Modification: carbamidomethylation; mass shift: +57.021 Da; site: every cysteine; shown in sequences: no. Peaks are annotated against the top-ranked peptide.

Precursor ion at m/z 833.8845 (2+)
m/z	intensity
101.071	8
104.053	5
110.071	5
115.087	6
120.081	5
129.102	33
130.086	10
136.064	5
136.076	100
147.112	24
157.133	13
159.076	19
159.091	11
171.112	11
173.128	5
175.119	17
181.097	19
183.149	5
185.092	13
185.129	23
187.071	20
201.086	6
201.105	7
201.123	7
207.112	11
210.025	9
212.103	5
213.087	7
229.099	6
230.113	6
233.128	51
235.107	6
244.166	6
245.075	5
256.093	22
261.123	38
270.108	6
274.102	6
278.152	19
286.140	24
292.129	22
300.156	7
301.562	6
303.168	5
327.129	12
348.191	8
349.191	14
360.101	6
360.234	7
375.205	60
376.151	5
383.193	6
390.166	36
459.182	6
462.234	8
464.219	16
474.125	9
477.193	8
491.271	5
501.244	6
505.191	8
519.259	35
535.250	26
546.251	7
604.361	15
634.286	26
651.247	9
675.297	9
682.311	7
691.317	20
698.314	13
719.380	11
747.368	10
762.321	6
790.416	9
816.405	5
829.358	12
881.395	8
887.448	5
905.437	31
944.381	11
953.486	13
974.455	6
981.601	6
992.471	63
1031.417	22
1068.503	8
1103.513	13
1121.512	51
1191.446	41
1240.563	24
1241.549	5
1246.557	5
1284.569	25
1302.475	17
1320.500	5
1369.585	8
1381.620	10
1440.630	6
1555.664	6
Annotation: y1 +K at 147.11; y2 +M at 278.15; y3 +P at 375.21; y4 +S at 462.23; y5 +G at 519.26; y6 +D at 634.29; y7 +I at 747.37; y9 +AS at 905.44; y10 +S at 992.47; y11 +E at 1121.51; y12 +Y at 1284.57; y13 +P at 1381.62; y13(2+) at 691.32; b2 +LG at 171.11; b3 +D at 286.14; b4 +P at 383.19; b5 +Y at 546.25; b6 +E at 675.30; b7 +S at 762.32; y1-18 at 129.10; y1-17 at 130.09; y2-17 at 261.12; y5-18 at 501.24; y10-18 at 974.46; y11-18 at 1103.51; y13-18(2+) at 682.31; internal-SA at 159.08; internal-SI-28 at 173.13; internal-SP at 185.09; internal-PM-28 at 201.11; internal-SI at 201.12; internal-DP at 213.09; internal-PM at 229.10; internal-GDP at 270.11; internal-DPY at 376.15; internal-PYE at 390.17; internal-DPYE at 505.19; imm(M) at 104.05; imm(Y) at 136.08
Proposed sequence: LGDPYESASIDGSPMK - 0.99
Modified residues: none; Formula: C71H111N17O27S; Calculated monoisotopic mass: 1665.7556 Da; Share of listed intensity explained: 53%; Backbone bonds with an ion: 13 of 15; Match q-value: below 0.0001; Residues whose order the peaks leave open: L1-G2, A8-S9

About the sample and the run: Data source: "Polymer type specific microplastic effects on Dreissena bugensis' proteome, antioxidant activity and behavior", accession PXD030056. Source species: Dreissena rostriformis bugensis. Digestive gland lysed in urea/thiourea/CHAPS buffer, sonicated, reduced, alkylated and trypsin-digested in solution; nano-LC on PepMap C18 (50 cm) with 170 min gradient; Q Exactive HF-X data-dependent acquisition, top 15. Recorded for this sample: material: digestive gland. The proteins were cleaved with trypsin. Instrument for these spectra: Q Exactive HF-X.